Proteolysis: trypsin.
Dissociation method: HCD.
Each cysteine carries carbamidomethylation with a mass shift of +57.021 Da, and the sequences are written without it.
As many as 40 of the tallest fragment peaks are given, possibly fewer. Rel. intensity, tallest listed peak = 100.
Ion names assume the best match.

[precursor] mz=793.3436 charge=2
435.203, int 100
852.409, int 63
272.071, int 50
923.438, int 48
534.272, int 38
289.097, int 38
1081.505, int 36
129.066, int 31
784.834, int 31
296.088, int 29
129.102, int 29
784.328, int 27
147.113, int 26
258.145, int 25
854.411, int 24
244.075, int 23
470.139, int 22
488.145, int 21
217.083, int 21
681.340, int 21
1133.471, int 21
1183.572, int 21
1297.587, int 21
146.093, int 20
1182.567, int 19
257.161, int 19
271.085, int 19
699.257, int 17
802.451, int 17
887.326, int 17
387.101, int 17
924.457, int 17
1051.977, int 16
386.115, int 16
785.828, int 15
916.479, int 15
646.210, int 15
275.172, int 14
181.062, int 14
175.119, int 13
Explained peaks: {"internal-AG": 129.066, "y(1)-H2O": 129.102, "y(1)": 147.113, "internal-DT": 217.083, "y(2)-H2O": 257.161, "y(2)-NH3": 258.145, "b(2)-H2O": 271.085, "b(2)-NH3": 272.071, "y(2)": 275.172, "b(2)": 289.097, "b(3)-H2O": 386.115, "b(3)-NH3": 387.101, "y(3)": 435.203, "b(4)-NH3": 488.145, "y(4)": 534.272, "b(6)-NH3": 646.210, "y(5)": 681.340, "p-NH3++": 784.834, "y(7)": 852.409, "b(9)-H2O": 887.326, "y(8)": 923.438, "y(10)": 1081.505, "b(11)-H2O": 1133.471, "y(11)": 1182.567, "y(11) iso1": 1183.572, "y(12)": 1297.587}
Peptide call: QCDTGTAGNFVCQK (confident)
PTMs: only the fixed ones
Chemical formula: C63H100N20O24S2
Error: +4.1 ppm
Intensity explained: 74%
Cleavages seen: 10 of 13
Precursor neutral mass: 1584.673 Da
Order not fixed by the main ion series: Q1-C2, G5-T6, G8-N9